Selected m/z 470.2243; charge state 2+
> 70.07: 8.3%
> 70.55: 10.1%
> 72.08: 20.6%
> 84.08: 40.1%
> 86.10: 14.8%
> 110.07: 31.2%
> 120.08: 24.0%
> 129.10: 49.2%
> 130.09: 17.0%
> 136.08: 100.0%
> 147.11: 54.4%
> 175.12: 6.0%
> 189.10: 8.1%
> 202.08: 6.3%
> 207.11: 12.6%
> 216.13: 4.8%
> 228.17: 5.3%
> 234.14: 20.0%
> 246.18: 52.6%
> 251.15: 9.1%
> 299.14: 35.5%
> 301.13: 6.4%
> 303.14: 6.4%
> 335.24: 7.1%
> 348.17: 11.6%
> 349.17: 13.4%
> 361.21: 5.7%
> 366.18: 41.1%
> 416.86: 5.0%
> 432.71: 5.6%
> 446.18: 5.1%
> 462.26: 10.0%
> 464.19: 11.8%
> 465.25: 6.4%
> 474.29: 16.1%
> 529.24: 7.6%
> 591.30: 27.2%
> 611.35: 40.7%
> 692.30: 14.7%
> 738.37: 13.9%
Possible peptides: {"GGSFEIDSK": "99%"}
Elemental formula: C40H62N10O16; Calculated monoisotopic mass: 938.4345 Da; Mass error: -0.5 ppm; Intensity explained: 38%; Bonds covered: 6 of 8; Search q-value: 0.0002; Residues whose order the peaks leave open: G1-S3
What each peak is: 84.08 (K-17 immonium), 86.10 (L/I immonium), 120.08 (F immonium), 129.10 (y1-18), 130.09 (y1-17), 147.11 (y1), 202.08 (b3), 216.13 (y2-18), 234.14 (y2), 349.17 (y3), 432.71 (y8-18^2), 462.26 (y4), 591.30 (y5), 738.37 (y6)

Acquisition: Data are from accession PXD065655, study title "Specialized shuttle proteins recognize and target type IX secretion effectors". The material is from Flavobacterium johnsoniae. Recorded for this sample: strain: CJ1827 (streptomycin-resistant derivative of ATCC 17061); material: cell lysate; medium: Casitone Yeast Extract (CYE); extract: anti-GFP co-immunoprecipitation after DSSO cross-linking. For digestion, trypsin was used. Acquisition was done on Q Exactive Plus. The peak lists were processed by MaxQuant, which moves fragments of known charge to their 1+ m/z.